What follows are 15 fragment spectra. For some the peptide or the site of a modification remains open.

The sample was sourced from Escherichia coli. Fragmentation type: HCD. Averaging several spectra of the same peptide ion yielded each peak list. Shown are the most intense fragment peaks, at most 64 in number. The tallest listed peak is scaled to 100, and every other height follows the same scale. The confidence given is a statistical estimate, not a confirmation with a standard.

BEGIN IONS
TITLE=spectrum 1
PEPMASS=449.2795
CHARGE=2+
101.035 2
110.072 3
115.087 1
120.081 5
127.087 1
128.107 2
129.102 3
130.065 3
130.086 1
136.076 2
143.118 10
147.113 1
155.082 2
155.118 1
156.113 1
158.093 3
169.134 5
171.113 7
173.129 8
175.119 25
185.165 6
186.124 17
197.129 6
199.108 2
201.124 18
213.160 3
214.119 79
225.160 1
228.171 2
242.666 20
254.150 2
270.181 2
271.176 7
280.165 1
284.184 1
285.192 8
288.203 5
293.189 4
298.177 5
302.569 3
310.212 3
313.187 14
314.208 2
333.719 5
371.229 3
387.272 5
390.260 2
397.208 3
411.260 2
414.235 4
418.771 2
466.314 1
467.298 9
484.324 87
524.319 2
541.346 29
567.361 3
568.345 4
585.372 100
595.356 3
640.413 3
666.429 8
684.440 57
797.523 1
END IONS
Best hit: [Carbamyl]-GLVTPVLR
Certainty: 99%
Fragment ions: 175.119 -> y(1); 288.203 -> y(2); 387.272 -> y(3); 484.324 -> y(4); 242.666 -> y(4)^2+; 585.372 -> y(5); 293.189 -> y(5)^2+; 684.440 -> y(6); 797.523 -> y(7); 101.035 -> b(1); 214.119 -> b(2); 313.187 -> b(3); 414.235 -> b(4); 158.093 -> y(1)-NH3; 271.176 -> y(2)-NH3; 466.314 -> y(4)-H2O; 467.298 -> y(4)-NH3; 567.361 -> y(5)-H2O; 568.345 -> y(5)-NH3; 284.184 -> y(5)-H2O^2+; 666.429 -> y(6)-H2O; 333.719 -> y(6)-H2O^2+; 390.260 -> y(7)-H2O^2+; 186.124 -> a(2); 285.192 -> a(3); 169.134 -> internal-PV-CO; 171.113 -> internal-TP-CO; 173.129 -> internal-VT-CO; 185.165 -> internal-LV-CO; 197.129 -> internal-PV; 199.108 -> internal-TP; 201.124 -> internal-VT; 213.160 -> internal-LV; 280.165 -> internal-VTP-H2O; 298.177 -> internal-VTP; 310.212 -> internal-PVL; 314.208 -> internal-LVT; 411.260 -> internal-LVTP

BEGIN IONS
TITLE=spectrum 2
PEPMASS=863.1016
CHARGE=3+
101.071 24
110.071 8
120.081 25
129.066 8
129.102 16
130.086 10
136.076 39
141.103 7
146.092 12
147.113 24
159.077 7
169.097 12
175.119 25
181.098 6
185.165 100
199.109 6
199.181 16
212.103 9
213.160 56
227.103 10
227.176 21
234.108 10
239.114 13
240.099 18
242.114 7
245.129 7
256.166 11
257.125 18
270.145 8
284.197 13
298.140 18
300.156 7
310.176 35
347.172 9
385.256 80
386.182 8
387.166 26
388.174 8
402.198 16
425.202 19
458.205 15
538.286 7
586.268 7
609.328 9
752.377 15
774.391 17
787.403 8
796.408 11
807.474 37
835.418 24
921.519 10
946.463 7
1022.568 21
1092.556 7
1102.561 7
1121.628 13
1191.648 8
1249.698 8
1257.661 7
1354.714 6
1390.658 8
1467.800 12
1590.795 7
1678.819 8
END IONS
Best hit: VIASTQPAQTTVYLEQPEAIDYK + a sodium ion in place of a proton (+21.982 Da) (site open)
Certainty: 90%
Fragment ions: 147.113 -> y(1); 310.176 -> y(2); 425.202 -> y(3); 538.286 -> y(4); 609.328 -> y(5); 835.418 -> y(7); 1390.658 -> y(11); 213.160 -> b(2); 284.197 -> b(3); 129.102 -> y(1)-H2O; 130.086 -> y(1)-NH3; 946.463 -> y(8)-NH3; 185.165 -> a(2); 298.140 -> internal-PEA; 300.156 -> internal-AID; 402.198 -> internal-AQTT; 101.071 -> imm Q; 136.076 -> imm Y

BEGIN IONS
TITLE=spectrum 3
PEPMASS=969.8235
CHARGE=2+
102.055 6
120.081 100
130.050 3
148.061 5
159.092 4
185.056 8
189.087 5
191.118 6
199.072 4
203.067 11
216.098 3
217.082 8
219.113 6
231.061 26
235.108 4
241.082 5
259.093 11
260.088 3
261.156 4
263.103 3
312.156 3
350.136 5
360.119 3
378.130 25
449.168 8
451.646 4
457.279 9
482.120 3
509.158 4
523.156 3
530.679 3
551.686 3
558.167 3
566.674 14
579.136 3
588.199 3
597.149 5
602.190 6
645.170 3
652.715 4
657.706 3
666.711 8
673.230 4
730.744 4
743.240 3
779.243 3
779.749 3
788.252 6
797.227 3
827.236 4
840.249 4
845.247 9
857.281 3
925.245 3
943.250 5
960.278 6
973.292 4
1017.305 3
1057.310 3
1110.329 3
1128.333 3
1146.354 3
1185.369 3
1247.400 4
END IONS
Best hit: DDFANETADDAEAGDSEE and a potassium ion in place of a proton (+37.956 Da), position not fixed by the fragments
Certainty: 99%
Fragment ions: 148.061 -> y(1); 645.170 -> y(6); 845.247 -> y(8); 960.278 -> y(9); 1146.354 -> y(11); 1247.400 -> y(12); 231.061 -> b(2); 378.130 -> b(3); 449.168 -> b(4); 130.050 -> y(1)-H2O; 827.236 -> y(8)-H2O; 1057.310 -> y(10)-H2O; 1128.333 -> y(11)-H2O; 360.119 -> b(3)-H2O; 203.067 -> a(2); 350.136 -> a(3); 191.118 -> internal-FA-CO; 219.113 -> internal-FA; 235.108 -> internal-DF-CO; 260.088 -> internal-GDS; 263.103 -> internal-DF; 102.055 -> imm E; 120.081 -> imm F

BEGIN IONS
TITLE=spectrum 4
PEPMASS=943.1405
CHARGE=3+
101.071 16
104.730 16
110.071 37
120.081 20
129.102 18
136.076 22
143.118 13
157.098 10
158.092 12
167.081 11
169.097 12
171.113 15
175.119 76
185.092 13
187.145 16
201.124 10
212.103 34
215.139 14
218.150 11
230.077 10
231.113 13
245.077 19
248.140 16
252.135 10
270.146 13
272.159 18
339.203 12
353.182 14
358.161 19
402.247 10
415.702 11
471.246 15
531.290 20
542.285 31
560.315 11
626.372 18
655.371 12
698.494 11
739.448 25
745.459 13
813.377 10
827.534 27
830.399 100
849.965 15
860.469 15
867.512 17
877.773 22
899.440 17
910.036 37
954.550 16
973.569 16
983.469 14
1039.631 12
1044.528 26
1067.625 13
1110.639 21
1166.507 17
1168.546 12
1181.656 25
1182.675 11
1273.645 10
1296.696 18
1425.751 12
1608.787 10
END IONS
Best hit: RLENLLQSINDEQ[Deamidated]TQTLPSDELNR
Certainty: 90%
Alternative assignments: RLENLLQSINDEQTQ[Deamidated]TLPSDELNR (confidence 5%)
Fragment ions, taking the likeliest candidate: 175.119 -> y(1); 402.247 -> y(3); 531.290 -> y(4); 830.399 -> y(7); 415.702 -> y(7)^2+; 1044.528 -> y(9); 1273.645 -> y(11); 626.372 -> b(5); 739.448 -> b(6); 867.512 -> b(7); 954.550 -> b(8); 1067.625 -> b(9); 1181.656 -> b(10); 1296.696 -> b(11); 1425.751 -> b(12); 158.092 -> y(1)-NH3; 813.377 -> y(7)-NH3; 248.140 -> b(4)-H2O^2+; 1039.631 -> a(9); 358.161 -> internal-DEL; 101.071 -> imm Q; 1182.675 -> b(10) iso1

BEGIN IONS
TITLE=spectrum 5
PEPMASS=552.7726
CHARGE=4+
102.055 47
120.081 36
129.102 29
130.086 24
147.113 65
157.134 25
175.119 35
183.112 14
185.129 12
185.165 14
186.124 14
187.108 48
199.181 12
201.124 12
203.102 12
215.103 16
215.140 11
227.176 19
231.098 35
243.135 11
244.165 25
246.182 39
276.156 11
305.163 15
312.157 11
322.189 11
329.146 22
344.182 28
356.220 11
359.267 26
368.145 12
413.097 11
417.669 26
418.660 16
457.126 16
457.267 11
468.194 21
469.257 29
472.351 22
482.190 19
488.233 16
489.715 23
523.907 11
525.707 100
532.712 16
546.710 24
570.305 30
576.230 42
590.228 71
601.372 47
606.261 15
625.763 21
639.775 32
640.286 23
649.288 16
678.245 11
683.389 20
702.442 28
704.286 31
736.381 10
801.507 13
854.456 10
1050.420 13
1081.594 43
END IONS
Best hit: DVNVPDIGSDEVEVTEILVK plus a potassium ion in place of a proton (+37.956 Da), site not determined
Certainty: 99%
Fragment ions: 147.113 -> y(1); 246.182 -> y(2); 359.267 -> y(3); 472.351 -> y(4); 702.442 -> y(6); 801.507 -> y(7); 215.103 -> b(2); 329.146 -> b(3); 640.286 -> b(6); 1050.420 -> b(10); 129.102 -> y(1)-H2O; 130.086 -> y(1)-NH3; 457.267 -> y(8)-NH3^2+; 187.108 -> a(2); 312.157 -> internal-VPD; 344.182 -> internal-TEI; 356.220 -> internal-EIL; 102.055 -> imm E

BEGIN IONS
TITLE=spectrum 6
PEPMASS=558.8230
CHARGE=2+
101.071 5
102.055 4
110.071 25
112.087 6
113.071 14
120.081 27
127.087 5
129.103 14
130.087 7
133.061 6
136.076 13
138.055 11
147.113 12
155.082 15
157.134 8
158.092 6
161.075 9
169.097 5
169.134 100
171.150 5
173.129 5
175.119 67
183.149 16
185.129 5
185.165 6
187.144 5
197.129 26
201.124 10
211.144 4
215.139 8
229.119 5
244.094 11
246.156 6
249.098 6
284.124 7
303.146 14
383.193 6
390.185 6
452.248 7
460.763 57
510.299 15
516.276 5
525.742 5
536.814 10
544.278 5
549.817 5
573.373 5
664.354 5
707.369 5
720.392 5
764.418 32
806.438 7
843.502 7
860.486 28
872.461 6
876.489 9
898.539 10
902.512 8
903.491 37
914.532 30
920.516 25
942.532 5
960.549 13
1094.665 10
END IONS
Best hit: PVPVETLLAR, carrying a sodium ion in place of a proton (+21.982 Da) at an undetermined site
Certainty: 99%
Fragment ions: 175.119 -> y(1); 246.156 -> y(2); 573.373 -> y(5); 920.516 -> y(8); 460.763 -> y(8)^2+; 510.299 -> y(9)^2+; 197.129 -> b(2); 544.278 -> b(5); 942.532 -> b(9); 158.092 -> y(1)-NH3; 707.369 -> y(6)-NH3; 806.438 -> y(7)-NH3; 902.512 -> y(8)-H2O; 903.491 -> y(8)-NH3; 452.248 -> y(8)-NH3^2+; 169.134 -> a(2); 516.276 -> a(5); 914.532 -> a(9); 549.817 -> precursor-H2O^2+; 157.134 -> internal-LA-CO; 185.129 -> internal-LA; 187.144 -> internal-TL-CO; 215.139 -> internal-TL; 112.087 -> imm R-NH3

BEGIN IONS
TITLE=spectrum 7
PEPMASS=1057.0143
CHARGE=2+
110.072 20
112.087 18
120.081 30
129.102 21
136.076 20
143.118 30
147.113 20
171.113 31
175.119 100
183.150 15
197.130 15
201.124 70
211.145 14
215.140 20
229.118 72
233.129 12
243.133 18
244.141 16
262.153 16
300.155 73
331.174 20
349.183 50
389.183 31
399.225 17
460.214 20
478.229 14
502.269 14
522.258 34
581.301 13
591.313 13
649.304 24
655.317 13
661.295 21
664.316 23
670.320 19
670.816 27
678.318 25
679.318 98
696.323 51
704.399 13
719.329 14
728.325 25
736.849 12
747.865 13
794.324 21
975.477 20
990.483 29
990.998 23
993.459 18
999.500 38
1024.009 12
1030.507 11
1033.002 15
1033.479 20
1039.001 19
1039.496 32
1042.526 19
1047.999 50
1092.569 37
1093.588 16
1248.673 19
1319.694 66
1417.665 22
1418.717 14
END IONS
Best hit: DIAVLEDAGVPYQLLESSR and a potassium ion in place of a proton (+37.956 Da), position not fixed by the fragments
Certainty: 99%
Fragment ions: 175.119 -> y(1); 262.153 -> y(2); 349.183 -> y(3); 478.229 -> y(4); 591.313 -> y(5); 704.399 -> y(6); 1092.569 -> y(9); 1248.673 -> y(11); 1319.694 -> y(12); 999.500 -> y(18)^2+; 229.118 -> b(2); 300.155 -> b(3); 399.225 -> b(4); 679.318 -> b(6); 794.324 -> b(7); 244.141 -> y(2)-H2O; 331.174 -> y(3)-H2O; 460.214 -> y(4)-H2O; 1417.665 -> y(13)-NH3; 990.483 -> y(18)-H2O^2+; 990.998 -> y(18)-NH3^2+; 661.295 -> b(6)-H2O; 201.124 -> a(2); 1047.999 -> precursor-H2O^2+; 143.118 -> internal-AV-CO; 171.113 -> internal-AV; 197.130 -> internal-VP; 215.140 -> internal-LE-CO; 243.133 -> internal-LE; 389.183 -> internal-PYQ; 502.269 -> internal-PYQL; 112.087 -> imm R-NH3; 136.076 -> imm Y; 1093.588 -> y(9) iso1

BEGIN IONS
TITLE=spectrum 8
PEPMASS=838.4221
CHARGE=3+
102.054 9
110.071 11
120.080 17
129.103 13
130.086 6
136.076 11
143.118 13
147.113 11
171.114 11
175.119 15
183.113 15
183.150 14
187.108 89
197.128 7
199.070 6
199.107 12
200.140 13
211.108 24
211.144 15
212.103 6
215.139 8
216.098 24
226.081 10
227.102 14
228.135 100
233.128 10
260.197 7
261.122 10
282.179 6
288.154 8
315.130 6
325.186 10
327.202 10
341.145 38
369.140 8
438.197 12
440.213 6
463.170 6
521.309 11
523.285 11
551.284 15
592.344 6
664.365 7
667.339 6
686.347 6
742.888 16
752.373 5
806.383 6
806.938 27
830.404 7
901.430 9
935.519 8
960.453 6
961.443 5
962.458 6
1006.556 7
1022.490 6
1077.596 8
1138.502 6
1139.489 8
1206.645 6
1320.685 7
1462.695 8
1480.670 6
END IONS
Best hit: Y[Trioxidation]QDLIRNELNEAAETLANFLK
Certainty: 90%
Fragment ions: 147.113 -> y(1); 260.197 -> y(2); 521.309 -> y(4); 592.344 -> y(5); 935.519 -> y(8); 1006.556 -> y(9); 1077.596 -> y(10); 1206.645 -> y(11); 1320.685 -> y(12); 129.103 -> y(1)-H2O; 130.086 -> y(1)-NH3; 102.054 -> imm E; 120.080 -> imm F; 136.076 -> imm Y

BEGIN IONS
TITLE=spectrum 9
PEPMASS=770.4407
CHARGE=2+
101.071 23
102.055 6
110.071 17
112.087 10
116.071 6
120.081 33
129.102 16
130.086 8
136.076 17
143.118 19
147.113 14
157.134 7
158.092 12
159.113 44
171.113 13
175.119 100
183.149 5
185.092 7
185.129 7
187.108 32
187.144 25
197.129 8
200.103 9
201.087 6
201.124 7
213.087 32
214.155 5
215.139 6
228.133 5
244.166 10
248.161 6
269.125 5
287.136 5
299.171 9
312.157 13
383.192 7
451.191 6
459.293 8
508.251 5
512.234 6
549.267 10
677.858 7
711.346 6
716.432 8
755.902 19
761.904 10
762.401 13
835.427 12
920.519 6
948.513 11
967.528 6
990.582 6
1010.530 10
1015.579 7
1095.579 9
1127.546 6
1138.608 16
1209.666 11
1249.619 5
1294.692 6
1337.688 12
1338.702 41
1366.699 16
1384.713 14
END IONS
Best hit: TIPNVAEVASVGGVVK
Certainty: 90%
Fragment ions: 147.113 -> y(1); 459.293 -> y(5); 716.432 -> y(8); 1015.579 -> y(11); 215.139 -> b(2); 1138.608 -> b(12); 1294.692 -> b(14); 129.102 -> y(1)-H2O; 130.086 -> y(1)-NH3; 197.129 -> b(2)-H2O; 187.144 -> a(2); 102.055 -> imm E

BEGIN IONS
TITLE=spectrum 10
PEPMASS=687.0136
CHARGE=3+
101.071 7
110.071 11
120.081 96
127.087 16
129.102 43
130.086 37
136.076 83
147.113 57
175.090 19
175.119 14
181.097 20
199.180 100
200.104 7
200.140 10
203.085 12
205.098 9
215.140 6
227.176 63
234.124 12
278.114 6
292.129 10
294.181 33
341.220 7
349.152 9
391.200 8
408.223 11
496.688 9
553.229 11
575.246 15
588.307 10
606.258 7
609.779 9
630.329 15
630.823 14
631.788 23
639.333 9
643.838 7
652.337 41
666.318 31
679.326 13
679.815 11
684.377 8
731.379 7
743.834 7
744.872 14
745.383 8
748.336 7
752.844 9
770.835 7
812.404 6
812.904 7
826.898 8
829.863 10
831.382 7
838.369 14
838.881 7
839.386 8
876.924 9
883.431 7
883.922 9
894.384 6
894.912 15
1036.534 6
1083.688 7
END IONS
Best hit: ILINTPASQGGIGDLYNFK + a potassium ion in place of a proton (+37.956 Da) (site open)
Certainty: 90%
Fragment ions: 147.113 -> y(1); 294.181 -> y(2); 408.223 -> y(3); 684.377 -> y(5); 894.384 -> y(7); 752.844 -> y(14)^2+; 227.176 -> b(2); 129.102 -> y(1)-H2O; 130.086 -> y(1)-NH3; 391.200 -> y(3)-NH3; 743.834 -> y(14)-H2O^2+; 199.180 -> a(2); 278.114 -> internal-YN; 341.220 -> internal-LIN; 101.071 -> imm Q; 120.081 -> imm F; 136.076 -> imm Y

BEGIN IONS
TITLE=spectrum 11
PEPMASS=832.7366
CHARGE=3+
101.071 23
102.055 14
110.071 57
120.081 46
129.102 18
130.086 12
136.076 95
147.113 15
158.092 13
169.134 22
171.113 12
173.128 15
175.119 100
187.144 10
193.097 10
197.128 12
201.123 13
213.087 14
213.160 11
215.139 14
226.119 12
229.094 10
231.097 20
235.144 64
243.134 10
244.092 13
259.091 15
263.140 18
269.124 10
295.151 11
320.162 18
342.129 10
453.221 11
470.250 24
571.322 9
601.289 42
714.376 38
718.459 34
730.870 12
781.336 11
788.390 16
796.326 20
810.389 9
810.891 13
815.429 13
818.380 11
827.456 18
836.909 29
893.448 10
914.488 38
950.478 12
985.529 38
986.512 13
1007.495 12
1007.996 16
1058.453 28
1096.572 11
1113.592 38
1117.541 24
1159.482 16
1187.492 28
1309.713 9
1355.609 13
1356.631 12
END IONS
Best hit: VYGYNNIPDEPVQASLIMGTHR and a sodium ion in place of a proton (+21.982 Da), position not fixed by the fragments
Certainty: 99%
Fragment ions: 175.119 -> y(1); 470.250 -> y(4); 601.289 -> y(5); 714.376 -> y(6); 827.456 -> y(7); 914.488 -> y(8); 985.529 -> y(9); 1113.592 -> y(10); 1309.713 -> y(12); 788.390 -> y(14)^2+; 836.909 -> y(15)^2+; 893.448 -> y(16)^2+; 950.478 -> y(17)^2+; 1007.495 -> y(18)^2+; 1117.541 -> y(20)^2+; 263.140 -> b(2); 320.162 -> b(3); 1058.453 -> b(9); 1187.492 -> b(10); 158.092 -> y(1)-NH3; 295.151 -> y(2)-NH3; 453.221 -> y(4)-NH3; 1096.572 -> y(10)-NH3; 235.144 -> a(2); 169.134 -> internal-PV-CO; 173.128 -> internal-SL-CO; 197.128 -> internal-PV; 201.123 -> internal-SL; 229.094 -> internal-NN; 101.071 -> imm Q; 102.055 -> imm E; 110.071 -> imm H; 136.076 -> imm Y; 1007.996 -> y(18)^2+ iso1

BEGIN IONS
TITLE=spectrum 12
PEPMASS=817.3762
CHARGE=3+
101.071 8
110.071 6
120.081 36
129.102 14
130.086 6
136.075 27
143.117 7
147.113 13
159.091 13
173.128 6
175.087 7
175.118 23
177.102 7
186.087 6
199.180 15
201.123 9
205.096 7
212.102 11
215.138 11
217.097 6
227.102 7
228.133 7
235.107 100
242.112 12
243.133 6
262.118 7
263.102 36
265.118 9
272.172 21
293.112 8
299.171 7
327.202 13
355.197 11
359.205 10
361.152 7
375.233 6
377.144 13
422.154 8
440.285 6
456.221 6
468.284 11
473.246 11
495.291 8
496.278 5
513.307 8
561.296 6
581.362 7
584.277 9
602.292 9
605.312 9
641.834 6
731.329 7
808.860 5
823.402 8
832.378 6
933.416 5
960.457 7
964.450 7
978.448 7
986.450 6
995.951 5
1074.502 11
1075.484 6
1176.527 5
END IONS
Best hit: DFN[Methylthio]PSGIILSGGPESTTEENSPR
Certainty: 90%
Fragment ions: 175.118 -> y(1); 272.172 -> y(2); 359.205 -> y(3); 473.246 -> y(4); 602.292 -> y(5); 731.329 -> y(6); 832.378 -> y(7); 933.416 -> y(8); 263.102 -> b(2); 456.221 -> y(4)-NH3; 584.277 -> y(5)-H2O; 986.450 -> b(9)-NH3; 235.107 -> a(2); 173.128 -> internal-LS-CO; 201.123 -> internal-LS; 212.102 -> internal-GGP; 227.102 -> internal-PE; 242.112 -> internal-PSG; 355.197 -> internal-PSGI; 468.284 -> internal-PSGII; 581.362 -> internal-PSGIIL; 120.081 -> imm F

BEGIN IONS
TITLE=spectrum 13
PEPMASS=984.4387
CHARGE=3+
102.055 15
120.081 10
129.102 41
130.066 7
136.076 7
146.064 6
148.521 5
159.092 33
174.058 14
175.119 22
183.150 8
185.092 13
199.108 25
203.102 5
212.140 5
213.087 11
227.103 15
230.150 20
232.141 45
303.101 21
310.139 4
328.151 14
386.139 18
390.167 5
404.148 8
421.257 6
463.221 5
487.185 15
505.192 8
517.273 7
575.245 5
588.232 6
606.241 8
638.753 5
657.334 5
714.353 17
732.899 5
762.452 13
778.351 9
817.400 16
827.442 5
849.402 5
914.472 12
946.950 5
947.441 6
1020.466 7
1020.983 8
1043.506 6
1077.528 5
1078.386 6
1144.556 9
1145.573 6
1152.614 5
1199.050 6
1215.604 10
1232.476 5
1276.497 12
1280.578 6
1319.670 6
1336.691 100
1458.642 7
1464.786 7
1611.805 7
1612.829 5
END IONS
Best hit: TPEYDELFSGDPIWATESIGGM[Oxidation]GLDGR plus a sodium ion in place of a proton (+21.982 Da), site not determined
Certainty: 90%
Fragment ions: 175.119 -> y(1); 232.141 -> y(2); 517.273 -> y(5); 778.351 -> y(8); 199.108 -> b(2); 328.151 -> b(3); 606.241 -> b(5); 1276.497 -> b(11); 657.334 -> y(7)-CH4SO; 714.353 -> y(8)-CH4SO; 827.442 -> y(9)-CH4SO; 914.472 -> y(10)-CH4SO; 1043.506 -> y(11)-CH4SO; 1144.556 -> y(12)-CH4SO; 1215.604 -> y(13)-CH4SO; 1611.805 -> y(16)-CH4SO; 310.139 -> b(3)-H2O; 588.232 -> b(5)-H2O; 390.167 -> internal-PEY; 505.192 -> internal-PEYD; 102.055 -> imm E; 120.081 -> imm F; 136.076 -> imm Y; 159.092 -> imm W; 1145.573 -> y(12)-CH4SO iso1; 1612.829 -> y(16)-CH4SO iso1

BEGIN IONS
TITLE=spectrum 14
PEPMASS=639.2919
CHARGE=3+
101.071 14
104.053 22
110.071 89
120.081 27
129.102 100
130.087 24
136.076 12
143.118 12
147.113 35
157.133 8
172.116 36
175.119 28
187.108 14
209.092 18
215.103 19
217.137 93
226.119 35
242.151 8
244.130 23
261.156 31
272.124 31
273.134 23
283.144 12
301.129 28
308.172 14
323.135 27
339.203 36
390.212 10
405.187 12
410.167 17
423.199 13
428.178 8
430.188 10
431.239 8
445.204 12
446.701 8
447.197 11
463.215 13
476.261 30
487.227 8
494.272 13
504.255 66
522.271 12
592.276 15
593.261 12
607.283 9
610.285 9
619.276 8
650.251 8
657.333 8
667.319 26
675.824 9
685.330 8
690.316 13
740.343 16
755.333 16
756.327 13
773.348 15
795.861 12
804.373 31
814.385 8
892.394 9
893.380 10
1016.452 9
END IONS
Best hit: MIQEQTM[Oxidation]LNVADNSGAR with a sodium ion in place of a proton (+21.982 Da); the site is not settled
Certainty: 60%
Alternative assignments: M[Oxidation]IQEQTMLNVADNSGAR, carrying a sodium ion in place of a proton (+21.982 Da) at an undetermined site (confidence 30%)
Fragment ions, taking the likeliest candidate: 175.119 -> y(1); 390.212 -> y(4); 504.255 -> y(5); 619.276 -> y(6); 690.316 -> y(7); 487.227 -> y(5)-NH3; 301.129 -> y(6)-H2O^2+; 217.137 -> a(2); 101.071 -> imm Q; 104.053 -> imm M

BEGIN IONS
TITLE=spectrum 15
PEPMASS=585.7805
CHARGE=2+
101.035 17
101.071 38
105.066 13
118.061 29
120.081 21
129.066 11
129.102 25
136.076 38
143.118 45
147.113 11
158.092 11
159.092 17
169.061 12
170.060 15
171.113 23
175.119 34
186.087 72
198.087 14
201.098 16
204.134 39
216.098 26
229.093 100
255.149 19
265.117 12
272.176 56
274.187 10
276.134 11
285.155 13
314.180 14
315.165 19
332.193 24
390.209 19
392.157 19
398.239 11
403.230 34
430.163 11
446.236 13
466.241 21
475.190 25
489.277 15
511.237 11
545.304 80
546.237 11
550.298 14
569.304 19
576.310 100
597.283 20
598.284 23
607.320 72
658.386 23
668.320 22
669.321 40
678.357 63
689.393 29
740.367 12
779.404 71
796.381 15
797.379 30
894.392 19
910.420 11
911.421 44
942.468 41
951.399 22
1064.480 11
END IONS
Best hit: [Carbamyl]-GQYTAGFAQGK
Certainty: 99%
Fragment ions: 147.113 -> y(1); 204.134 -> y(2); 332.193 -> y(3); 403.230 -> y(4); 550.298 -> y(5); 607.320 -> y(6); 678.357 -> y(7); 779.404 -> y(8); 390.209 -> y(8)^2+; 942.468 -> y(9); 101.035 -> b(1); 229.093 -> b(2); 392.157 -> b(3); 129.102 -> y(1)-H2O; 314.180 -> y(3)-H2O; 315.165 -> y(3)-NH3; 475.190 -> b(4)-H2O; 201.098 -> a(2); 276.134 -> internal-AGF; 101.071 -> imm Q; 120.081 -> imm F; 136.076 -> imm Y